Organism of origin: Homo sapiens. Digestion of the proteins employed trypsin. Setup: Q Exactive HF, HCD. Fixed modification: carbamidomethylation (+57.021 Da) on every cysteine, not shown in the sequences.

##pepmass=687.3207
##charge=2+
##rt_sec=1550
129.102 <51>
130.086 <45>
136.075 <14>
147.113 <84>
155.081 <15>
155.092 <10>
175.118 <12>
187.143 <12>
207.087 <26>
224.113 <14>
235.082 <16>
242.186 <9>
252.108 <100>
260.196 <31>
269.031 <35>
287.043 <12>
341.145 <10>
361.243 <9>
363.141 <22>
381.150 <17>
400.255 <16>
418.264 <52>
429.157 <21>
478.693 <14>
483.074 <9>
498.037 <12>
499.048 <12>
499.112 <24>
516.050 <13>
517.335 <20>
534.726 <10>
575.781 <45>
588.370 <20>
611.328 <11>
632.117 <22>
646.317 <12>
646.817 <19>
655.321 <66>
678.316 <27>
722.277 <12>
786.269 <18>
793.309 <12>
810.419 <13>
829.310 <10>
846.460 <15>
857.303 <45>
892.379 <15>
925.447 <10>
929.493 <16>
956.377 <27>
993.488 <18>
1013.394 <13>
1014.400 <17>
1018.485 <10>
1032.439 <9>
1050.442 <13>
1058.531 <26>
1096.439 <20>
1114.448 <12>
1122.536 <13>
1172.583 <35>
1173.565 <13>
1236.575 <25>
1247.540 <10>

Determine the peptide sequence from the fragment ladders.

Given a precursor m/z of 687.3207 and a charge of 2+, the neutral mass equals 1372.627 Da.

y-ion series, C-terminus onward, starting at 19.018 (water plus a proton):
y1 147.113: +128.095 = K
y2 260.196: +113.083 = L/I
y3 361.243: +101.047 = T
y4 418.264: +57.021 = G
y5 517.335: +99.071 = V
y6 588.370: +71.035 = A
y8 846.460: +258.090 = a gap consistent with E + E
y9 993.488: +147.028 = M(+15.99)
y10 1122.536: +129.048 = E
y11 1236.575: +114.039 = N
Going from the last y ion to the whole peptide (MH+): 137.06 = H

Reading the b ions from the N-terminus, with a proton (1.007) as the start:
b2 252.108: +251.101 = maybe H + N; order not shown
b3 381.150: +129.042 = E
b? 786.269: +405.119 = unidentified residues
b? 857.303: +71.034 = A
b? 956.377: +99.074 = V
b? 1013.394: +57.017 = G
b? 1114.448: +101.054 = T
From the last b ion up to MH+ less water: 241.18 = maybe K + L/I; order not shown

So far the sequence reads HNEM[Oxidation]<gap 258.090>AVGTLK, with masses in place of the unread parts. Leu and Ile weigh the same, so both are written L.

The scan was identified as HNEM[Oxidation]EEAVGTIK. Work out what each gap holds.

258.090: EE, 258.085 by calculation
Calculated mass 1372.629 Da; observed 1372.627 Da.

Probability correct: 0.99
Assigned peaks:
129.10	y1-H2O
130.09	y1-NH3
147.11	y1
224.11	a2
235.08	b2-NH3
242.19	y2-H2O
252.11	b2
260.20	y2
361.24	y3
363.14	b3-H2O
381.15	b3
400.26	y4-H2O
418.26	y4
429.16	b7++
478.69	b8++
517.34	y5
588.37	y6
655.32	precursor-CH4SO++
678.32	precursor-H2O++
722.28	b6-CH4SO
786.27	b6
793.31	b7-CH4SO
829.31	a7
846.46	y8
857.30	b7
892.38	b8-CH4SO
929.49	y9-CH4SO
956.38	b8
993.49	y9
1013.39	b9
1050.44	b10-CH4SO
1058.53	y10-CH4SO
1096.44	b10-H2O
1114.45	b10
1122.54	y10
1172.58	y11-CH4SO
1236.58	y11